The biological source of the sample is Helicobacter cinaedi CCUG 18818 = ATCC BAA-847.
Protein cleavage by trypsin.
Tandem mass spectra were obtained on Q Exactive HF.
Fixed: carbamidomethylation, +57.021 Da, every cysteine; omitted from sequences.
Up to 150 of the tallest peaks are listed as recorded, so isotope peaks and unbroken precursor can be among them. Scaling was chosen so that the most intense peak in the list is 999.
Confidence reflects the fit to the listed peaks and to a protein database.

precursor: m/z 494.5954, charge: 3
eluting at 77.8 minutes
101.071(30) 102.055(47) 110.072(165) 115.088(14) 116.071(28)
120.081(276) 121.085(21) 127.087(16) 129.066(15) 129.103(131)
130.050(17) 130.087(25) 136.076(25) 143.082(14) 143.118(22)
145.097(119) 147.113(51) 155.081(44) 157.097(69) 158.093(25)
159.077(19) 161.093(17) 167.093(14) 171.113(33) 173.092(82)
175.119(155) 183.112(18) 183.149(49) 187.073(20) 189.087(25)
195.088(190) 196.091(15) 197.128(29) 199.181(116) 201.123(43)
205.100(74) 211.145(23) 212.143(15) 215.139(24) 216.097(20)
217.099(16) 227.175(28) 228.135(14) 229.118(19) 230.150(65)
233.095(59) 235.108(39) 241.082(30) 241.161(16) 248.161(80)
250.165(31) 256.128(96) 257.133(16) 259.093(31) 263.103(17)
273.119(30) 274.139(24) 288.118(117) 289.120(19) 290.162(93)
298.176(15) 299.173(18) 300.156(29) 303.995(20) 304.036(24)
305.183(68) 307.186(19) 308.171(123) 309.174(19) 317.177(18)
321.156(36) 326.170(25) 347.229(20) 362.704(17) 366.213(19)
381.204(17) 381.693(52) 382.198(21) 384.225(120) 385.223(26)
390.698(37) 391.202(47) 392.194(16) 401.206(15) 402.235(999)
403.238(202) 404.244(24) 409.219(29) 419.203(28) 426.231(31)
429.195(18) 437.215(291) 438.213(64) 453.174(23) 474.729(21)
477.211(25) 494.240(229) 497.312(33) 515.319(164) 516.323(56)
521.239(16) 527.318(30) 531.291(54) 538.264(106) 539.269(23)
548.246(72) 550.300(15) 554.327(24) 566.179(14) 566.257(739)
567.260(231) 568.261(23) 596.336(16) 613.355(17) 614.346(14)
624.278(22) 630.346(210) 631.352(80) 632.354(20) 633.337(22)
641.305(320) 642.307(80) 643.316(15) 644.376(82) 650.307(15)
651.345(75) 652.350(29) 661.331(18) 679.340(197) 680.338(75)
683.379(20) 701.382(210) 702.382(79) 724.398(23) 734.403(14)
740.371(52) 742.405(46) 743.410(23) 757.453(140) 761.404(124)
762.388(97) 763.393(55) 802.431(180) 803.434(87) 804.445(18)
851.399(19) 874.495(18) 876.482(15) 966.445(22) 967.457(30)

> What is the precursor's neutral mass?
1480.764 Da. Working: subtract the proton mass 1.00728 from the m/z, then multiply by 3.

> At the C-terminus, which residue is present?
R, arginine.

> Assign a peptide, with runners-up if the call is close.
1. STKPISQVFGFDR [95%]

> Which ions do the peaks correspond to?
* 101.07 = Imm-Q
* 120.08 = Imm-F
* 121.09 = Imm-F M+1
* 158.09 = y1-NH3
* 161.09 = a2
* 175.12 = y1
* 189.09 = b2
* 273.12 = y2-NH3
* 299.17 = b3-H2O
* 300.16 = b3-NH3
* 321.16 = y5++
* 362.70 = b7-H2O++
* 419.20 = y3-H2O
* 437.22 = y3
* 477.21 = y4-NH3
* 527.32 = b5
* 596.34 = b6-H2O
* 614.35 = b6
* 624.28 = y5-NH3
* 641.31 = y5
* 642.31 = y5 M+1
* 643.32 = y5 M+2
* 724.40 = b7-H2O
* 740.37 = y6
* 742.41 = b7
* 743.41 = b7 M+1
* 851.40 = y7-NH3
Probably mixed in: HGLEEITADIPGTK, 3+, precursor 494.26. Ions: y1 147.11, b2 195.09, y2 248.16, y3 305.18, b3 308.17, y4 402.24, y5 515.32, b5 566.26, y6 630.35, b6 679.34, y7 701.38, y8 802.43